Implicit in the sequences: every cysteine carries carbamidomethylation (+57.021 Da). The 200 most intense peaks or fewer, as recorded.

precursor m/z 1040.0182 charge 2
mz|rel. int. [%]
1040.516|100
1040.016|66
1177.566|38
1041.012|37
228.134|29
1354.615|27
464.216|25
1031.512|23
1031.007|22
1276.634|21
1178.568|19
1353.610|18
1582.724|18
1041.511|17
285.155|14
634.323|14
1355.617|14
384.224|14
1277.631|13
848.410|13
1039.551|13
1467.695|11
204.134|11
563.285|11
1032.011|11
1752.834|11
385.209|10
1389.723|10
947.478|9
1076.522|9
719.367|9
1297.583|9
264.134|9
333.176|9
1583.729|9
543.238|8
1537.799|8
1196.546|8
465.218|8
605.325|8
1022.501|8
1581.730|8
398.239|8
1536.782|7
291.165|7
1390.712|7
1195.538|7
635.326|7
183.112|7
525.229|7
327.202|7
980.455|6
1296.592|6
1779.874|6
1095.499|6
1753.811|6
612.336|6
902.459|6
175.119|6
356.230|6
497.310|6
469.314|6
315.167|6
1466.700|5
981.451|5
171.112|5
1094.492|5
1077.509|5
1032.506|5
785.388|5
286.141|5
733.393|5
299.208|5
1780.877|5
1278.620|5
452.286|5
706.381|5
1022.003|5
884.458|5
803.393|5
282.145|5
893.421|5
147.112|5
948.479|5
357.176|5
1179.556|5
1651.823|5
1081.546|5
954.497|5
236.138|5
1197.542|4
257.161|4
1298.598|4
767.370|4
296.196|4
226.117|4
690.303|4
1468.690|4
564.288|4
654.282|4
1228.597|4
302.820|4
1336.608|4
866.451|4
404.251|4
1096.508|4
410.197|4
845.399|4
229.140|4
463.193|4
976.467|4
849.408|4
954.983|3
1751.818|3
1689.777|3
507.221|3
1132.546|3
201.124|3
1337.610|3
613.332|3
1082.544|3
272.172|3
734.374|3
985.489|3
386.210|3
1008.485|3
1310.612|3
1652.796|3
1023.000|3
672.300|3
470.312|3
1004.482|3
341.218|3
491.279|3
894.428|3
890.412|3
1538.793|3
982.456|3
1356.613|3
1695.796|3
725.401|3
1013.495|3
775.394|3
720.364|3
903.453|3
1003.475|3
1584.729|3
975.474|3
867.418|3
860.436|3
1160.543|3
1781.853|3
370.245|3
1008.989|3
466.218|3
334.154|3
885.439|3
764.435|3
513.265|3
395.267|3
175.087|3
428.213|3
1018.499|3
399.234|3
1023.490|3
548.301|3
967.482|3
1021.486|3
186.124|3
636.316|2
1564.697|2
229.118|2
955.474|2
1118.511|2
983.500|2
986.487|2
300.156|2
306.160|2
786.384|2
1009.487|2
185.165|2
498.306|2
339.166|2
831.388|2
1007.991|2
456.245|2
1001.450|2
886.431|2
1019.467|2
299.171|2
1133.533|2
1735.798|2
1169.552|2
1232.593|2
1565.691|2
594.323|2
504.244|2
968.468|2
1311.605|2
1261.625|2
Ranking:
  [Acetyl]-EKGADFLVTEVENGGSLGSK (0.85)
  none of these (0.15)
Modifications: acetylation on the N-terminus; Theoretical neutral mass: 2078.0168 Da; Backbone bonds with an ion: 18 of 19; Source protein: Pyruvate kinase PKM (Pkm, P52480); Precursor neutral mass: 2078.022 Da
Labelled peaks:
147.11,y1
291.17,y3
404.25,y4
491.28,y5
548.30,y6
605.33,y7
719.37,y8
848.41,y9
947.48,y10
1076.52,y11
1177.57,y12
1276.63,y13
1389.72,y14
1536.78,y15
1651.82,y16
1779.87,y18
954.50,y19++
300.16,b2
357.18,b3
428.21,b4
543.24,b5
690.30,b6
803.39,b7
902.46,b8
1132.55,b10
831.39,y9-NH3
1160.54,y12-NH3
282.15,b2-H2O
339.17,b3-H2O
410.20,b4-H2O
525.23,b5-H2O
672.30,b6-H2O
785.39,b7-H2O
884.46,b8-H2O
885.44,b8-NH3
985.49,b9-H2O
886.43,b17-NH3++
775.39,a7
1031.01,p-H2O++
1040.02,p++
257.16,int KGA
315.17,int GGSL
720.36,y8 13C
786.38,b7-H2O 13C
849.41,y9 13C
948.48,y10 13C
986.49,b9-H2O 13C
1031.51,p-H2O++ 13C
1032.01,p-H2O++ 13C2
1032.51,p-H2O++ 13C3
1040.52,p++ 13C
1041.01,p++ 13C2
1041.51,p++ 13C3
1178.57,y12 13C
1277.63,y13 13C
1780.88,y18 13C

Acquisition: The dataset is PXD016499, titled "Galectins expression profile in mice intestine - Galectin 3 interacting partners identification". The sample derives from Mus musculus. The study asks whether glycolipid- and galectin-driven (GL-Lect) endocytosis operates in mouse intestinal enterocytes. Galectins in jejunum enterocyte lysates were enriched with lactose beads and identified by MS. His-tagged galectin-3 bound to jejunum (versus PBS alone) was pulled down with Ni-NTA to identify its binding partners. Recorded for this sample: strain: C57BL/6; material: jejunum enterocytes. The protease used was trypsin. Fragmentation type: HCD.